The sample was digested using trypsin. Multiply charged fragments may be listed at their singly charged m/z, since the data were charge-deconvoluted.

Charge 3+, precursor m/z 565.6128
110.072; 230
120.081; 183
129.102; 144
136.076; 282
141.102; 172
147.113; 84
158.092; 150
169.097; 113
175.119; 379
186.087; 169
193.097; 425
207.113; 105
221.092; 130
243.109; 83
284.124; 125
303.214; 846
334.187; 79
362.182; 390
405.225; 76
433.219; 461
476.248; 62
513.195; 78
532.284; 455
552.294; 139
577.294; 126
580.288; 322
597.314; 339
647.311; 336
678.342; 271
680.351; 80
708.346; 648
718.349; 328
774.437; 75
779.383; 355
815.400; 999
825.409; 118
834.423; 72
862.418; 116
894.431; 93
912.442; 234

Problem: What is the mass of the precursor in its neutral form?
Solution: 1693.817 Da [(m/z − 1.00728) × 3].

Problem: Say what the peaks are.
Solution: 175.119 is y1+; 303.214 is y2+; 532.284 is y5+; 647.311 is y6+; 718.349 is y7+; 815.400 is y8+; 362.182 is b3+; 433.219 is b4+; 580.288 is b5+; 708.346 is b6+; 779.383 is b7+; 158.092 is y1-NH3+; 207.113 is b2-H2O+; 862.418 is b8-H2O+; 334.187 is a3+; 405.225 is a4+; 552.294 is a5+; 680.351 is a6+; 141.102 is internal PA-CO; 169.097 is internal PA; 284.124 is internal PAD; 513.195 is internal PADGGD; 110.072 is immonium H; 120.081 is immonium F

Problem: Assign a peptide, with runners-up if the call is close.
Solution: (-17.03)-QIHAFQATPADGGDKR
Estimated confidence: 99%